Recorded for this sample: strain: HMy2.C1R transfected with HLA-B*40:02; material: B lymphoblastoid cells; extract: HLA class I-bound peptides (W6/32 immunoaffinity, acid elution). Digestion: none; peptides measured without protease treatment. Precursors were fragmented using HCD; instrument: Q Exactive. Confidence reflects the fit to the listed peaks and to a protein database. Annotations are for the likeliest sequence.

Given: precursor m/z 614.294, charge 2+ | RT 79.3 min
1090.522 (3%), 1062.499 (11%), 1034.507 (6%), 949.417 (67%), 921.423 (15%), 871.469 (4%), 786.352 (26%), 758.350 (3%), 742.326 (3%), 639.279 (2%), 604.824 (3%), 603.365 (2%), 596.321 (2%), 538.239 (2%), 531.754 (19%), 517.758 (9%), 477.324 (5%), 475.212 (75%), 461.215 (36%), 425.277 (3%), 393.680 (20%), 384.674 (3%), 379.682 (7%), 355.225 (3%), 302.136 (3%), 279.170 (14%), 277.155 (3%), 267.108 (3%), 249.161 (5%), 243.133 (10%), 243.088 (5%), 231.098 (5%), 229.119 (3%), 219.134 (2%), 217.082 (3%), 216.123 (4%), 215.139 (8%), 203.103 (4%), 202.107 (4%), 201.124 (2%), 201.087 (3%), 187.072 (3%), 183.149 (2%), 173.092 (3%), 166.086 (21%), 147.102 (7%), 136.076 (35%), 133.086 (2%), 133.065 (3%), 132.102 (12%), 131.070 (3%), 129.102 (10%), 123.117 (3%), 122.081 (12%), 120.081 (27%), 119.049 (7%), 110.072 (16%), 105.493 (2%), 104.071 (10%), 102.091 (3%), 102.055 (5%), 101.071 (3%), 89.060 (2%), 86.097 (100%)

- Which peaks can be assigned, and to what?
  166.086 y1; 279.170 y2; 1090.522 y8; 267.108 b2; 538.239 b4; 639.279 b5; 786.352 b6; 393.680 b6(2+); 949.417 b7; 475.212 b7(2+); 1062.499 b8; 531.754 b8(2+); 384.674 b6-18(2+); 921.423 a7; 1034.507 a8; 217.082 internal-DT; 249.161 internal-YI-28; 277.155 internal-YI; 86.097 imm L/I; 102.055 imm E; 110.072 imm H; 120.081 imm F; 136.076 imm Y

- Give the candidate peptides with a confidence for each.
    HERDTFYIF: confident, 99%

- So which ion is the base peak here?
  m/z: 86.097 | Ion: imm L/I | Description: the immonium ion of leucine or isoleucine